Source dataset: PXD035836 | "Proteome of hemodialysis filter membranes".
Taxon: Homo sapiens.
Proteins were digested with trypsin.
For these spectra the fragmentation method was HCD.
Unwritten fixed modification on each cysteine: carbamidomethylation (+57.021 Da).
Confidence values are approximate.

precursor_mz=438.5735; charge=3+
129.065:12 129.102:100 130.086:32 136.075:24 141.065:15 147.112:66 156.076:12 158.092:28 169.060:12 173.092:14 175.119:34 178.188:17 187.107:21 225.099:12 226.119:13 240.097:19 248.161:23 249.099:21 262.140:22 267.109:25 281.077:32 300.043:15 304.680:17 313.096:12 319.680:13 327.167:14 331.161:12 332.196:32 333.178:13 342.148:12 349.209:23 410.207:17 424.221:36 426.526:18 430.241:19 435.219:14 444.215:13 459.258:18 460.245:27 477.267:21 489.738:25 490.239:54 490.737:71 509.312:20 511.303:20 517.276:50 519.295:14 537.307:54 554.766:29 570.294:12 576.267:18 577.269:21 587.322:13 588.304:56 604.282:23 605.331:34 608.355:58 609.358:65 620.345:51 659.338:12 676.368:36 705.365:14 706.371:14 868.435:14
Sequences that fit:
* [-18.0106]-ESKPLTAQQTTK	65%
* something unlisted	35%
Measured neutral mass: 1312.699 Da
Ion assignments:
- y1-H2O, 129.102
- y1, 147.112
- y5-NH3, 588.304
- b5, 537.307
- b6-H2O, 620.345
- b4, 424.221
- y6, 676.368
- y5, 605.331
- y1-NH3, 130.086
- y4-NH3, 460.245
- y2, 248.161
- y3, 349.209
- y4, 477.267
- a5, 509.312
- y4-H2O, 459.258
- b3, 327.167
- b5-H2O, 519.295
- b6++, 319.680
- y5-H2O, 587.322
- QTT internal, 331.161
- y6-NH3, 659.338